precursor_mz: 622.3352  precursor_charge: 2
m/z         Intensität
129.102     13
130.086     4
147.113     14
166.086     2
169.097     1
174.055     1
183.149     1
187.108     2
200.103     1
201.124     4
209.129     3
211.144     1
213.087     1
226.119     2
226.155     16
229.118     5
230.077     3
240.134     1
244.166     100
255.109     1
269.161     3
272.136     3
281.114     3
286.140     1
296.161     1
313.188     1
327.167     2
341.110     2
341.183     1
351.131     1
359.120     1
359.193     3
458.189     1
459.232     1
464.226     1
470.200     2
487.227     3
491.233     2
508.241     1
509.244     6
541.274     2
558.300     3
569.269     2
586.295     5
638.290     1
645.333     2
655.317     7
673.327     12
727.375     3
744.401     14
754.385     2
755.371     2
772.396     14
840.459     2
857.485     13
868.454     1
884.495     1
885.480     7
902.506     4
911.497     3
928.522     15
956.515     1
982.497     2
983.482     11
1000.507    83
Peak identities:
147.113 → y1
244.166 → y2
359.193 → y3
272.136 → b2
487.227 → b5
586.295 → b6
673.327 → b7
772.396 → b8
885.480 → b9
1000.507 → b10
129.102 → y1-H2O
130.086 → y1-NH3
226.155 → y2-H2O
341.183 → y3-H2O
255.109 → b2-NH3
470.200 → b5-NH3
569.269 → b6-NH3
655.317 → b7-H2O
754.385 → b8-H2O
755.371 → b8-NH3
868.454 → b9-NH3
982.497 → b10-H2O
983.482 → b10-NH3
459.232 → a5
558.300 → a6
645.333 → a7
744.401 → a8
857.485 → a9
169.097 → internal-VS-H2O
187.108 → internal-VS
201.124 → internal-ID-CO
213.087 → internal-DP
229.118 → internal-ID
Potential peptides:
1. RDGSAVSVIDPK (near certain)
Elemental formula: C52H90N16O19
Error: -0.8 ppm
Matched intensity: 83%
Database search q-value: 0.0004
Protein: Probable citrate synthase, mitochondrial (cts-1, P34575)
Protein's organism: Caenorhabditis elegans
Measured neutral mass: 1242.656 Da
Peptide ends: one end was not made by the enzyme

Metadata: The sample was obtained from Caenorhabditis elegans. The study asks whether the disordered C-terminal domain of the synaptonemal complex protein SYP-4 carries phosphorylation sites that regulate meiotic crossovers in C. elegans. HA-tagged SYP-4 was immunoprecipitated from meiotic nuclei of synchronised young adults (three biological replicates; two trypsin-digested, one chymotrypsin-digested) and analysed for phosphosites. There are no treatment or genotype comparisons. Experimental condition: strain: syp-4::ha(ie29); gfp::cosa-1(meIs8); genotype: HA-tagged SYP-4, GFP-tagged COSA-1; material: meiotic nuclei from germline; time: young adult (48 hours after L1); medium: peptone-enriched nematode growth medium with E. coli OP50; treatment: bait: anti-HA antibody (SYP-4::HA); extract: anti-HA immunoprecipitation, in-gel digestion. Digestion of the proteins employed chymotrypsin.